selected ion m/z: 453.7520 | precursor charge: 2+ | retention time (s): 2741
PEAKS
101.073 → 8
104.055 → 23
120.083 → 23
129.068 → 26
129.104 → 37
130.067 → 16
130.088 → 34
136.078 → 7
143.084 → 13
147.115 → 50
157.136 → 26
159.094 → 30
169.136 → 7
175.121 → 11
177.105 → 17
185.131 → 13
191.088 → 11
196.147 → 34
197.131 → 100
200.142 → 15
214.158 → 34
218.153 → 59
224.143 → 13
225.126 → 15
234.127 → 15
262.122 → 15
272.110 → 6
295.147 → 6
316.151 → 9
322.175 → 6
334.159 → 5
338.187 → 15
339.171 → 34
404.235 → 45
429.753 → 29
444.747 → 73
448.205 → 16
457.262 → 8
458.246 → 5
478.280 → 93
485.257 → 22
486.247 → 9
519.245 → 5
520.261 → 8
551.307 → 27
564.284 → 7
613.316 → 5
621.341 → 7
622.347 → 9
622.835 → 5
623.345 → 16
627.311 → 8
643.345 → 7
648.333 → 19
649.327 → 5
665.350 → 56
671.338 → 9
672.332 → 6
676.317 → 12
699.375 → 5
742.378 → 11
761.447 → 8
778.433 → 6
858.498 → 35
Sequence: QINFWAK (almost certain)
Modifications: none
Elemental formula: C44H63N11O10
Backbone bonds with an ion: 6 of 6
Observed mass: 905.489 Da
Assignments: 101.073 a1+ | 120.083 Imm-F | 129.104 y1-H2O+ | 130.088 y1-NH3+ | 147.115 y1+ | 159.094 Imm-W | 200.142 y2-H2O+ | 214.158 a2+ | 218.153 y2+ | 224.143 b2-H2O+ | 225.126 b2-NH3+ | 234.127 internal NF-CO | 262.122 internal NF | 334.159 internal FW | 338.187 b3-H2O+ | 339.171 b3-NH3+ | 404.235 y3+ | 444.747 parent-H2O++ | 448.205 internal NFW | 485.257 b4-H2O+ | 486.247 b4-NH3+ | 519.245 internal NFWA | 551.307 y4+ | 665.350 y5+ | 671.338 b5-H2O+ | 742.378 b6-H2O+ | 778.433 y6+

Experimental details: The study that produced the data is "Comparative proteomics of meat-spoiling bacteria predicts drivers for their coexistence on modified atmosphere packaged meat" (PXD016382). Sample details: material: bacterial cells; medium: meat simulation medium; time: exponential growth phase. Digestion of the proteins employed trypsin. Spectra were recorded on Q Exactive HF-X using HCD fragmentation.